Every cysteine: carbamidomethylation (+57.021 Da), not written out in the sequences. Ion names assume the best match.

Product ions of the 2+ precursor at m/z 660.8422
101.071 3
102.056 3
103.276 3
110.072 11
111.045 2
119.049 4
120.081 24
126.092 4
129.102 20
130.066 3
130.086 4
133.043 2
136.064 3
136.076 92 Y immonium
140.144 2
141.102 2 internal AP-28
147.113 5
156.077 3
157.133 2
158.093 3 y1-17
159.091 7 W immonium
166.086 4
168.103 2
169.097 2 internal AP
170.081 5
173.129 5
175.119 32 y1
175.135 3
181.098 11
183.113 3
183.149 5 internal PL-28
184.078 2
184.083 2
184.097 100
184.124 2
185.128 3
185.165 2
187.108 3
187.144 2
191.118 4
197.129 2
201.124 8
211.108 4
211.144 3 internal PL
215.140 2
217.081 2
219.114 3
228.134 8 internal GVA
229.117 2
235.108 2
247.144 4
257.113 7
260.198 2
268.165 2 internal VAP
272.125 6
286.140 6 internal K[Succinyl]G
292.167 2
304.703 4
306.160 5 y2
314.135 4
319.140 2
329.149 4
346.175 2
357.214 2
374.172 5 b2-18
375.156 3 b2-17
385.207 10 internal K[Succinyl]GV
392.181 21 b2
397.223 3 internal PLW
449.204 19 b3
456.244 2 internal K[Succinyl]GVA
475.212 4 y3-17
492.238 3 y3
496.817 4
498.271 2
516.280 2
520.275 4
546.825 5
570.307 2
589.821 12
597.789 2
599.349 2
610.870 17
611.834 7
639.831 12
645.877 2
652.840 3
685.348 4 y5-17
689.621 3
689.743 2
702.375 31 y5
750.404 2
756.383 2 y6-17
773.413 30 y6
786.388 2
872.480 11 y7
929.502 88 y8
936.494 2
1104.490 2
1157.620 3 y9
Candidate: YK[Succinyl]GVAPLWMR
Match confidence: 90%
Elemental formula: C62H93N15O15S | Theoretical neutral mass: 1319.6696 Da | Share of listed intensity explained: 50% | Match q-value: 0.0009 | Protein: Solute carrier family 25 member 3 (Slc25a3, Q8VEM8) | Location: 212-221 | Protein's organism: Mus musculus | Precursor neutral mass: 1319.670 Da | Cleavage: one end was not made by the enzyme | Residues the ladder does not order: P6-L7

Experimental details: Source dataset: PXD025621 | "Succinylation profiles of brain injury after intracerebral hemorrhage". Sample: Mus musculus. Protease for the digest: trypsin. For these measurements the instrument was Q Exactive HF and fragmentation was done by HCD.